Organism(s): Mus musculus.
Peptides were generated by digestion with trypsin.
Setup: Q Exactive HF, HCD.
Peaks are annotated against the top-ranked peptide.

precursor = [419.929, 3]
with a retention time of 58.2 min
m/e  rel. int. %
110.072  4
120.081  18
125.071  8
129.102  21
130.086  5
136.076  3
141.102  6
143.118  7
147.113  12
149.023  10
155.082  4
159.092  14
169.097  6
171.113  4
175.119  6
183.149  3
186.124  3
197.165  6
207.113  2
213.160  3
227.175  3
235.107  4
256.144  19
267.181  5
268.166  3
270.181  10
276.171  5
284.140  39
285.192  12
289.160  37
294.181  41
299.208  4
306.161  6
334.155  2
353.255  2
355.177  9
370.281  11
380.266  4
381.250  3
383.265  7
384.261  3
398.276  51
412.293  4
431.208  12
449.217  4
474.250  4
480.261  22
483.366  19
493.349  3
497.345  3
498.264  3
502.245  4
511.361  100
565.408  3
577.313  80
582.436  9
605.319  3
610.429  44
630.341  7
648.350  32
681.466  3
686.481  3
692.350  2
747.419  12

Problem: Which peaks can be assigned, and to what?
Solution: 147.113 [y1+] | 294.181 [y2+] | 480.261 [y3+] | 577.313 [y4+] | 289.160 [y4++] | 648.350 [y5+] | 747.419 [y6+] | 186.124 [b2+] | 285.192 [b3+] | 398.276 [b4+] | 511.361 [b5+] | 610.429 [b6+] | 681.466 [b7+] | 129.102 [y1-H2O+] | 130.086 [y1-NH3+] | 276.171 [y2-H2O+] | 169.097 [b2-NH3+] | 267.181 [b3-H2O+] | 268.166 [b3-NH3+] | 380.266 [b4-H2O+] | 381.250 [b4-NH3+] | 493.349 [b5-H2O+] | 370.281 [a4+] | 483.366 [a5+] | 582.436 [a6+] | 143.118 [int VA-CO] | 171.113 [int VA] | 213.160 [int VL] | 227.175 [int LL] | 256.144 [int PW-CO] | 270.181 [int GVL] | 284.140 [int PW] | 306.161 [int WF-CO] | 334.155 [int WF] | 355.177 [int APW] | 383.265 [int GVLL] | 431.208 [int PWF] | 502.245 [int APWF] | 120.081 [imm F] | 159.092 [imm W]

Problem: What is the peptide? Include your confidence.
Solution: KGVLLVAPWFK (99%)

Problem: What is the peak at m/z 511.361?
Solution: Ion: b5+. m/z: 511.361. Corresponds to the first 5 residues (KGVLL), charge 1+.

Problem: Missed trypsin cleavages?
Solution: Yes; the enzyme missed 1, after K1.

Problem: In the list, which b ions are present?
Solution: b2, b3, b4, b5, b6 and b7.